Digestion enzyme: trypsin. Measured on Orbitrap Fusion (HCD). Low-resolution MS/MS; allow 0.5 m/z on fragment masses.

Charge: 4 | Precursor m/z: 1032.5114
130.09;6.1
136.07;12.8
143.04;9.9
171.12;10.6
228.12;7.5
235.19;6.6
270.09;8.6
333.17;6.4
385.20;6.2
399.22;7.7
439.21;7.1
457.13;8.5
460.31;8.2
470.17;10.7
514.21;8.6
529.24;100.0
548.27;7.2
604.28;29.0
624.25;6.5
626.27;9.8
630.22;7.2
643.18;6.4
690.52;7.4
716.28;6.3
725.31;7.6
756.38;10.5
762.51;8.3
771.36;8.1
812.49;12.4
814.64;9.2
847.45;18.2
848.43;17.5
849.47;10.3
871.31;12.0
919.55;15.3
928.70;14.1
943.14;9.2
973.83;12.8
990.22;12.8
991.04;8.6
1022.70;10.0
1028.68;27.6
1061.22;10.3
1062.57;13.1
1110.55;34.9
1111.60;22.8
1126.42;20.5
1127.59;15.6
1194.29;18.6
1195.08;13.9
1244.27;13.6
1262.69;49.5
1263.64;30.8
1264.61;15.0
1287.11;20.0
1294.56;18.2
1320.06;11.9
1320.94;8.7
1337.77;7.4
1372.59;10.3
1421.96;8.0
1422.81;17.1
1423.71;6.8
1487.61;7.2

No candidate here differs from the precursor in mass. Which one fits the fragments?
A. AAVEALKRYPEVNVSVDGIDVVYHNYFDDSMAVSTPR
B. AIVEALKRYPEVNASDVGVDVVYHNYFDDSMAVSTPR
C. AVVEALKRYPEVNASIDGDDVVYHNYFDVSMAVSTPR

C
For the b and y ions, the match counts are 10 for A, 10 for B and 26 for C.

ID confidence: 0.99
Marked peaks:
immonium Y: 136.07
a2: 143.04
b2: 171.12
b3: 270.09
b4: 399.22
y4: 460.31
b5: 470.17
y6: 630.22
b14++: 771.36
y14++: 812.49
b15++: 814.64
b16++: 871.31
b17++: 928.70
b26+++: 973.83
b27+++: 1022.70
b28+++: 1061.22
y10: 1062.57
b10-NH3: 1110.55
b10-NH3 iso1: 1111.60
y21++: 1194.29
y23++: 1294.56
b12-H2O: 1337.77
y12: 1372.59